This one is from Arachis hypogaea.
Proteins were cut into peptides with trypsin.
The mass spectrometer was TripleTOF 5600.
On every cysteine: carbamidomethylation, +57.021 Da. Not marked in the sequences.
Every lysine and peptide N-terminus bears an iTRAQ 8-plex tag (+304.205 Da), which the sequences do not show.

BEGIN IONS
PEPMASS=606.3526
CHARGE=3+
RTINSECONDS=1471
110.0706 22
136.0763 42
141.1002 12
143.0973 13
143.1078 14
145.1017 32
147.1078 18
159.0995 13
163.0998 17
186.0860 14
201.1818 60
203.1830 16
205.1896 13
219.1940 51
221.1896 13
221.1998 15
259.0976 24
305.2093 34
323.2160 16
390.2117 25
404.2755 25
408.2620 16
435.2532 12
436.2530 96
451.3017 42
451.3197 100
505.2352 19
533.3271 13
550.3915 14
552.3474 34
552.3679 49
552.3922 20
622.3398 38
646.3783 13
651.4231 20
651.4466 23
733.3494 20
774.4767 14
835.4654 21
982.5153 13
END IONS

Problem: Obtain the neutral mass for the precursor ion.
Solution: Neutral mass: 1816.036 Da; formula: (m/z − 1.00728) × 3.

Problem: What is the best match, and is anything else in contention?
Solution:
* MPLSFTGQVTK, 99%

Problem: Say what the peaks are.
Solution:
451.3197: y1
552.3679: y2
651.4231: y3
436.2530: b1
646.3783: b3
408.2620: a1
Likely also present: TTDVNFVLDDGTGR [z=3] - y4 390.2117, y5 505.2352, y7 733.3494, b6 982.5153